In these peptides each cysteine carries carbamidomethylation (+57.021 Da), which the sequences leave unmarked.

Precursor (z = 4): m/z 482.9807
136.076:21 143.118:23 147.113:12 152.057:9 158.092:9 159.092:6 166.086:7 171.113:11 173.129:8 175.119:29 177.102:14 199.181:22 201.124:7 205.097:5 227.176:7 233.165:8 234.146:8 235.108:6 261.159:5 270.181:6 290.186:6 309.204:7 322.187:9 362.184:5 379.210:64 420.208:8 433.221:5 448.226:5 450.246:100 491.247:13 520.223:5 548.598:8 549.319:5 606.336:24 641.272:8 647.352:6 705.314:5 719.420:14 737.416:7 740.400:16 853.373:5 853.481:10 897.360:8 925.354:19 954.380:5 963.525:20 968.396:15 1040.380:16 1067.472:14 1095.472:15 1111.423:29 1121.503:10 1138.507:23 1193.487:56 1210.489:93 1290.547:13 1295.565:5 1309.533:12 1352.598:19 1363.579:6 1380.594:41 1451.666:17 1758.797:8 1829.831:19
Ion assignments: 136.076 (imm(Y)) | 143.118 (a2) | 158.092 (y1-NH3) | 171.113 (b2) | 175.119 (y1) | 177.102 (internal GF-CO) | 199.181 (internal LI-CO) | 205.097 (internal GF) | 227.176 (internal LI) | 270.181 (internal IGV) | 322.187 (y2) | 362.184 (y3-NH3) | 379.210 (y3) | 433.221 (y4-NH3) | 450.246 (y4) | 549.319 (y5) | 606.336 (y6) | 647.352 (y12-H2O(2+)) | 719.420 (y7) | 1067.472 (a9) | 1095.472 (b9) | 1210.489 (b10) | 1352.598 (a12) | 1363.579 (b12-NH3) | 1380.594 (b12) | 1758.797 (y15) | 1829.831 (y16)
Putative peptide: VADYMNHLIDIGVAGFR with a calcium ion in place of two protons (+37.947 Da); the site is not settled
Confidence: strong

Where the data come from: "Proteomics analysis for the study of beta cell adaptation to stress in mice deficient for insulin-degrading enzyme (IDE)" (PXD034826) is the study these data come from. Sample origin: Mus musculus. The study asks how deficiency of insulin-degrading enzyme (IDE) affects protein homeostasis and the unfolded protein response in pancreatic beta cells. Islets from three IDE knockout and three wild-type non-obese diabetic (NOD) mice were compared by label-free proteomics, each sample injected three times. Experimental condition: strain: NOD; material: pancreatic islets. The peptides come from proteins digested with trypsin. Acquisition instrument: timsTOF. Multiply charged fragments may be listed at their singly charged m/z, since the data were charge-deconvoluted.